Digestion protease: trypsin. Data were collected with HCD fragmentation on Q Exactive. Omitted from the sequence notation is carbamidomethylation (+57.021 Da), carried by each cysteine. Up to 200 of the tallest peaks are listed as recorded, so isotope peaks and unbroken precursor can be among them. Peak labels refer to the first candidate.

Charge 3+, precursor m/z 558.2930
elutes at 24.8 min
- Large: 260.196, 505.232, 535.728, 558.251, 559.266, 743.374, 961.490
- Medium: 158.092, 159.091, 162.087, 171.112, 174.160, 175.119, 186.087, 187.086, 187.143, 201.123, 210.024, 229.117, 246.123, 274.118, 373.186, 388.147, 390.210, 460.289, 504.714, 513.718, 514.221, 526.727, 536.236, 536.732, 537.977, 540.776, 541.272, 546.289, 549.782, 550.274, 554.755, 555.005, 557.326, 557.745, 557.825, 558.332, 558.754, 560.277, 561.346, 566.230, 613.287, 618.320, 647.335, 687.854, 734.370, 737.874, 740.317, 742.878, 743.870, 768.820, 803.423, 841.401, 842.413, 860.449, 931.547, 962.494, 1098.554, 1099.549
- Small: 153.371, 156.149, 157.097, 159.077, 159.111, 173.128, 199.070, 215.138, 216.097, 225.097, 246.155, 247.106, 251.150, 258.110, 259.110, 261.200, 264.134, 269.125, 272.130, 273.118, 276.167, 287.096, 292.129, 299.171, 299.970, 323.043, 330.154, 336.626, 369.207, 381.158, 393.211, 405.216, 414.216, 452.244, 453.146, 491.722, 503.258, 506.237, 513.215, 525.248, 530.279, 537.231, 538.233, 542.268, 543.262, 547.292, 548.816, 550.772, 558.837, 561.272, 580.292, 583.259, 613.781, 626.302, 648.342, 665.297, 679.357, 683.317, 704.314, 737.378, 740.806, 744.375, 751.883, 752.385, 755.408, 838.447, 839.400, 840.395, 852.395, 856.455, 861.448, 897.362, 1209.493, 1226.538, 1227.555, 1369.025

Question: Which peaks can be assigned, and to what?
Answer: y2+ +IK 260.20, y5+ +GND 546.29, y6+ +T 647.34, y8+ +GV 803.42, y9+ +G 860.45, y10+ +T 961.49, y11+ +H 1098.55, y11++ 549.78, y13++ +YL 687.85, y14++ +Q 751.88, b2+ +GI 171.11, b3+ +Q 299.17, y8-H2O++ 393.21, y11-H2O++ 540.78, y14-H2O++ 742.88, y14-NH3++ 743.37, int. TGG 216.10, int. TGN 273.12, int. GND 287.10, int. TGND 388.15, int. IQY 405.22, int. YLH 414.22, int. QYLH 542.27, y2+ isotope 261.20, y11-H2O++ isotope 541.27, y5+ isotope 547.29, y6+ isotope 648.34, y14-NH3++ isotope 743.87, y14-NH3++ 2nd isotope 744.38, y14++ isotope 752.39, y9+ isotope 861.45, y10+ isotope 962.49, y11+ isotope 1099.55

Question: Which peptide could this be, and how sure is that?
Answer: GIQYLHTGGVTGNDIK 99%

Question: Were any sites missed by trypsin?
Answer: There are none.

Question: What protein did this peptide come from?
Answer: non-specific serine/threonine protein kinase (LOC104244823, A0A1U7YIH3, Nicotiana sylvestris), residues 562 to 577 (shared; other genes: 2).

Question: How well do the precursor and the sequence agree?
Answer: Referenced to the computed m/z of 558.2933, the error is -0.5 ppm.